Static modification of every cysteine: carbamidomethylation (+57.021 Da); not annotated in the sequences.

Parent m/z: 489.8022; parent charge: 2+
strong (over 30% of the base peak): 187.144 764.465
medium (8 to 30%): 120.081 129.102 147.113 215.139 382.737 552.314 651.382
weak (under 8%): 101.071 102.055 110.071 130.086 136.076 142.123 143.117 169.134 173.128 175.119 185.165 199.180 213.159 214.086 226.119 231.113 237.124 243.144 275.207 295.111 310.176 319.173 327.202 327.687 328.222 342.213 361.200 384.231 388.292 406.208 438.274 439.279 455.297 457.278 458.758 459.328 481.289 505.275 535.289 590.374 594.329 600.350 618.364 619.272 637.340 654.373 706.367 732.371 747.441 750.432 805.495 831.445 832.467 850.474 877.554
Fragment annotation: y1 +K = 147.11, y2 +Y = 310.18, y3 +K = 438.27, y4 +N = 552.31, y5 +V = 651.38, y6 +L = 764.47, y6(2+) = 382.74, y7 +I = 877.55, y7(2+) = 439.28, b2 +TI = 215.14, b3 +L = 328.22, y1-H2O = 129.10, y1-NH3 = 130.09, y4-NH3 = 535.29, y6-NH3 = 747.44, a2 = 187.14, precursor-NH3(2+) = 481.29, int(LV-CO) = 185.17, int(LV) = 213.16, int(NK) = 243.14, int(LVN) = 327.20, int(VNK) = 342.21, int(NKY) = 406.21, int(LVNK) = 455.30, int(VNKY) = 505.28, imm. Y = 136.08
What it could be:
#1 TILVNKYK [near certain]
Chemical formula: C46H79N11O12; Precursor mass error: -1.1 ppm; Explained intensity: 78%; Measured neutral mass: 977.590 Da

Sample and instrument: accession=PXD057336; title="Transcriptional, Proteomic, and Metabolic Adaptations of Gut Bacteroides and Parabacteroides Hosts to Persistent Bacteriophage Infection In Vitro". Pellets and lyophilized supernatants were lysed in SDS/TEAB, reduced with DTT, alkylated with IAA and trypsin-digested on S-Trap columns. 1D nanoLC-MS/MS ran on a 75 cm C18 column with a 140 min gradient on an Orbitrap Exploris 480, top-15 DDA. For digestion, trypsin was used. The instrument was Orbitrap Exploris 480, and the fragmentation method was HCD.